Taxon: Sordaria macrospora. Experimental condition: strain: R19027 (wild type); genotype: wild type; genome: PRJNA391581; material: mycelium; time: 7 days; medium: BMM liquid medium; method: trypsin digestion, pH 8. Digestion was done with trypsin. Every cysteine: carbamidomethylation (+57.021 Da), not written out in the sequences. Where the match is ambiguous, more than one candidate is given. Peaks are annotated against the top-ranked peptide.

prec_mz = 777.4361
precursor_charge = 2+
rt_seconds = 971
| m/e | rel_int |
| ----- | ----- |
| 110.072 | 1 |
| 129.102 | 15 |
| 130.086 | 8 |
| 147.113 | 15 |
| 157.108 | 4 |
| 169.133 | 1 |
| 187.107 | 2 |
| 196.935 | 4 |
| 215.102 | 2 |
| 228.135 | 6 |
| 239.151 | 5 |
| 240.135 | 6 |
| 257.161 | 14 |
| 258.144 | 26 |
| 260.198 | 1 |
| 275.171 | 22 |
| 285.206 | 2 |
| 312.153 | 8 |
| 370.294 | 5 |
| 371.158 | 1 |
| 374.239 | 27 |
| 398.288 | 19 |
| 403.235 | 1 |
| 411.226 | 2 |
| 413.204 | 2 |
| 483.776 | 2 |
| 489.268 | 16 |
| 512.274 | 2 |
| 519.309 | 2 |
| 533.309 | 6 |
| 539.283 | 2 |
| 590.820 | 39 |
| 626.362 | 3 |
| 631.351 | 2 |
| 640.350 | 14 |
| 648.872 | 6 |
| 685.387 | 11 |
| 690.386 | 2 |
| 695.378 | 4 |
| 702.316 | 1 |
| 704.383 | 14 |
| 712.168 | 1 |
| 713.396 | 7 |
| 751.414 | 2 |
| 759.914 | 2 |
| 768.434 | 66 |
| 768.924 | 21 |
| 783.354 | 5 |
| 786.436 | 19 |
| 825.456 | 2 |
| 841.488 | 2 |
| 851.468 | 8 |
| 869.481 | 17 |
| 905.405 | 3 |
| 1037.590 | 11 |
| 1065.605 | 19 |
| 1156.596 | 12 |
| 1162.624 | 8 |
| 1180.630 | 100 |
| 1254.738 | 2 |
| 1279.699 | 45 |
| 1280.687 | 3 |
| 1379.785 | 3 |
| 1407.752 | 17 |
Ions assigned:
147.11: y1 +K
275.17: y2 +Q
374.24: y3 +V
489.27: y4 +D
685.39: y6 +PV
786.44: y7 +T
1156.60: y11
285.21: b2 +RK
398.29: b3 +L
768.43: b7
869.48: b8 +T
483.78: b9^2+ +P
1065.61: b10 +V
533.31: b10^2+
1180.63: b11 +D
590.82: b11^2+
1279.70: b12 +V
640.35: b12^2+
1407.75: b13 +Q
704.38: b13^2+
129.10: y1-H2O
130.09: y1-NH3
257.16: y2-H2O
258.14: y2-NH3
690.39: y13-H2O^2+
751.41: b7-NH3
851.47: b8-H2O
1162.62: b11-H2O
631.35: b12-H2O^2+
695.38: b13-H2O^2+
370.29: a3
841.49: a8
768.92: prec-NH3^2+
187.11: internal VD-CO
215.10: internal VD
228.14: internal VQ
312.15: internal PVD
371.16: internal PGTD
411.23: internal PVDV
413.20: internal DTPV
539.28: internal PVDVQ
Putative peptide: RKLPGTDTPVDVQK
Estimated probability: 99%
Chemical formula: C67H116N20O22
Bond coverage: 9 of 13
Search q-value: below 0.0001
Observed mass: 1552.858 Da
Order not shown by the fragments: R1-K2, P4-D7